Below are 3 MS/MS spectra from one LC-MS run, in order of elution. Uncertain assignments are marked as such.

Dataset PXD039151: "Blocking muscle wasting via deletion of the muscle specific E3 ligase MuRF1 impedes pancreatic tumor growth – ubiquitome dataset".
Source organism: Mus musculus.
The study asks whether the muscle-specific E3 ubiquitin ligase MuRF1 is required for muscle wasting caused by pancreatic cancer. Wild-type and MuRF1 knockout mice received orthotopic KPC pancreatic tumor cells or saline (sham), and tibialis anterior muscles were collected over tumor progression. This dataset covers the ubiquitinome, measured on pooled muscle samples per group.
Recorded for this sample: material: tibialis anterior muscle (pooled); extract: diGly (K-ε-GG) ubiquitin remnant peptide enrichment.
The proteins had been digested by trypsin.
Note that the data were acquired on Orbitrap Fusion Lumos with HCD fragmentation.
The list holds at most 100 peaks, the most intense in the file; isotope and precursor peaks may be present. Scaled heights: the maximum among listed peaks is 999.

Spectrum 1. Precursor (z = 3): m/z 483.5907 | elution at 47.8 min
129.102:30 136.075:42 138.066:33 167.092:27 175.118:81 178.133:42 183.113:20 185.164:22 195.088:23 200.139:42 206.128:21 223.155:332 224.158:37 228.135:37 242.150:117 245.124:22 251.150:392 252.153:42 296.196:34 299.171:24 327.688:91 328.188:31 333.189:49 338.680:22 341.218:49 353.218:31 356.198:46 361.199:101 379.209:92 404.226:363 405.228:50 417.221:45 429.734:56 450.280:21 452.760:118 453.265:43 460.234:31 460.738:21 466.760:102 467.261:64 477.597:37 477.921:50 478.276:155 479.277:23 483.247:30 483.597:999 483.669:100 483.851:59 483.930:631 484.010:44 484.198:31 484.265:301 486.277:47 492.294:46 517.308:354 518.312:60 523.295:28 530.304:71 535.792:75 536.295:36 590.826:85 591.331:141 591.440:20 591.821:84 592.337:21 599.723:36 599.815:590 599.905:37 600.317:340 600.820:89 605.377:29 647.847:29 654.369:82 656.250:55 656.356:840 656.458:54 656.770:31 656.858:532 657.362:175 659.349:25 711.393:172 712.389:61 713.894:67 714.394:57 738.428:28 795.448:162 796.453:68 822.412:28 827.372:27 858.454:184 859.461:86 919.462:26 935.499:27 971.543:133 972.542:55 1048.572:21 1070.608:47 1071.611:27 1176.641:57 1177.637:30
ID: HLQIIYEINQR, carrying a sodium ion in place of a proton (+21.982 Da) at an undetermined site
ID confidence: 90%
Fragment annotation: imm(Y) 136.075, y_1 175.118, int. IN-CO 200.139, a_2 223.155, a_2 iso1 224.158, int. IN 228.135, int. LQ 242.150, b_2 251.150, b_2 iso1 252.153, b_3-H2O 361.199, b_3 379.209, y_3 417.221, b_7 2+ 460.234, b_7 2+ iso1 460.738, parent-NH3 3+ 477.921, b_4 492.294, y_4 530.304, y_8 2+ 535.792, y_8 2+ iso1 536.295, y_9 2+ 599.815, y_9 2+ iso1 600.317, y_9 2+ iso2 600.820, b_5 605.377, y_10-NH3 2+ 647.847, y_10 2+ 656.356, y_10 2+ iso1 656.858, y_10 2+ iso2 657.362, y_6-NH3 827.372, b_7 919.462

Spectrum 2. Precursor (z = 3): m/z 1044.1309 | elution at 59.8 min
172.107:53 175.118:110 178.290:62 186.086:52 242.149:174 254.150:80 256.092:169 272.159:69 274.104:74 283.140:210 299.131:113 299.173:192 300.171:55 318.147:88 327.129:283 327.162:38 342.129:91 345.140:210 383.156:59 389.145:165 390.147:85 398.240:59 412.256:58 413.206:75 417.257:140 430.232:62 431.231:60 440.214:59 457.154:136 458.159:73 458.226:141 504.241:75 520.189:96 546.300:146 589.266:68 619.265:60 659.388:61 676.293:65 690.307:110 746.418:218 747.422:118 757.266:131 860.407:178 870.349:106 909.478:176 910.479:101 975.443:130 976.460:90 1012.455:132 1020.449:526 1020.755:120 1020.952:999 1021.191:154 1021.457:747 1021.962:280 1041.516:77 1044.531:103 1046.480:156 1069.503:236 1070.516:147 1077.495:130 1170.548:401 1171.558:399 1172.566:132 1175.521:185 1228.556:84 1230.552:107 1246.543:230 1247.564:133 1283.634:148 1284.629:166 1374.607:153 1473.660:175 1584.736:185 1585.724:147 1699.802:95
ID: ADSAIMSWDIPEDDGGGEITC(+57.02)YSIEK(+114.04)R selected as M+1
ID confidence: 99%
Elemental formula: C131H201N35O50S2
Bonds covered: 15 of 26
Fragment annotation: y_1 175.118, int. SAI-H2O 254.150, b_3-H2O 256.092, int. SAI 272.159, b_3 274.104, b_4-H2O 327.129, int. PED 342.129, b_4 345.140, int. SWD 389.145, int. SWD iso1 390.147, y_2 417.257, a_5 430.232, b_5-H2O 440.214, int. PEDD 457.154, int. PEDD iso1 458.159, b_5 458.226, int. MSWD 520.189, y_3 546.300, b_6 589.266, y_4 659.388, b_7 676.293, y_5 746.418, y_5 iso1 747.422, y_6 909.478, y_6 iso1 910.479, y_17 2+ 1020.449, y_17 2+ iso1 1020.952, y_17 2+ iso2 1021.457, y_17 2+ iso3 1021.962, y_7 1069.503, y_7 iso1 1070.516, y_8 1170.548, y_8 iso1 1171.558, y_8 iso2 1172.566, y_9 1283.634, y_9 iso1 1284.629

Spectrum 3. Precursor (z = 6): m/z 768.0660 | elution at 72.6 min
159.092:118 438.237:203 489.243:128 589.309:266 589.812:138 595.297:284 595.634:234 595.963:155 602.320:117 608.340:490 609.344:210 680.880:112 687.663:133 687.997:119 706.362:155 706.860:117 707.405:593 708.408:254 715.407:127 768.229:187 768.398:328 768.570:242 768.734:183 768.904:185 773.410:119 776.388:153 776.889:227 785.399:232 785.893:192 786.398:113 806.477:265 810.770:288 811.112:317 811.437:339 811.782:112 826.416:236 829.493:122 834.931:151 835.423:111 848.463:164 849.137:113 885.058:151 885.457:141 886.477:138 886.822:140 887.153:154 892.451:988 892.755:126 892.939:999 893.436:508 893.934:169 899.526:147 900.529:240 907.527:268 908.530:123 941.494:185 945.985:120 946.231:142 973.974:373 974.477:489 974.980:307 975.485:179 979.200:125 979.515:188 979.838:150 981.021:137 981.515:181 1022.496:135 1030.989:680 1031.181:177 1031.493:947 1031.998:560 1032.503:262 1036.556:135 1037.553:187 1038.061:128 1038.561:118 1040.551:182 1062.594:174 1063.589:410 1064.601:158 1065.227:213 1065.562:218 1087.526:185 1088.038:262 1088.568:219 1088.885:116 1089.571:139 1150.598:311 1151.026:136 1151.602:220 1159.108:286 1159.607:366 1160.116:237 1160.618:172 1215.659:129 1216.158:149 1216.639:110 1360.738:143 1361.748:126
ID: QEAHFSLVHYAGTVDYNILGWLQK(+114.04)NKDPLNETVVGLYQK selected as M+1
ID confidence: 45%
Alternative assignments: QEAHFSLVHYAGTVDYNILGWLQKNK(+114.04)DPLNETVVGLYQK selected as M+1 40%; another sequence or form 15%
The peaks do not settle the modification site.
Fragment annotation for the leading candidate: imm(W) 159.092, y_3 438.237, y_5 608.340, y_5 iso1 609.344, y_12 2+ 680.880, y_6 707.405, y_6 iso1 708.408, y_7 806.477, y_8 907.527, y_8 iso1 908.530, b_9-H2O 1031.493, b_9-H2O iso1 1032.503, y_9 1036.556, y_9 iso1 1037.553, y_9 iso2 1038.561, y_10 1150.598, y_10 iso1 1151.602, y_12 1360.738, y_12 iso1 1361.748